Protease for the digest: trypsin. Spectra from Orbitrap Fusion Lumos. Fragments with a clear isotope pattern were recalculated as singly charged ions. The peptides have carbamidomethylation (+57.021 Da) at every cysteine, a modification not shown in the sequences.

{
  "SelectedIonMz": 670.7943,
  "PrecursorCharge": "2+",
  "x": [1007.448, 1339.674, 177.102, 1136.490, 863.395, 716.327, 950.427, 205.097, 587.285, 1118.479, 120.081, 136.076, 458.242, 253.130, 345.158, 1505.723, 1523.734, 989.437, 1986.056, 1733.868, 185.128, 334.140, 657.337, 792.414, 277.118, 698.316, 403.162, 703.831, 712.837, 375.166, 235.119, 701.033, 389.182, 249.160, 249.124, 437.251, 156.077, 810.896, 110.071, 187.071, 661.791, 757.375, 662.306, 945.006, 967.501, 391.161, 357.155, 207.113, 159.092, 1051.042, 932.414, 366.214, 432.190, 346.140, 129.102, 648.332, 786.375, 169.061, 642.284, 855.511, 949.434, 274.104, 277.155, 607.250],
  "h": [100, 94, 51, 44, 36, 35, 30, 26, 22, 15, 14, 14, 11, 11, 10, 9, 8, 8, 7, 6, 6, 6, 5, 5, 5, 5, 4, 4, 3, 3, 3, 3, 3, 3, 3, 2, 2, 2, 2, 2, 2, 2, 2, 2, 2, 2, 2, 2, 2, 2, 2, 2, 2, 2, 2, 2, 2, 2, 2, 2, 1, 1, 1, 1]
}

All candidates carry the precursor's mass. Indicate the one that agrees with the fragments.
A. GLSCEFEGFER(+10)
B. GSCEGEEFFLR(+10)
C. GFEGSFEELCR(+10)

It's C: GFEGSFEELCR(+10).

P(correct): 0.99
Fragment annotation:
y8 1007.448
a2 177.102
y9 1136.490
y6 863.395
y5 716.327
y7 950.427
b2 205.097
y4 587.285
y9-H2O 1118.479
imm. F 120.081
y3 458.242
y2 345.158
y8-H2O 989.437
y1 185.128
b3 334.140
int FE 277.118
y5-H2O 698.316
int ELC 403.162
int FE-CO 249.124
int EG 187.071
precursor-H2O^2 661.791
b4 391.161
y7-H2O 932.414
int EG-H2O 169.061
y10^2 642.284
int EGS 274.104
b6-H2O 607.250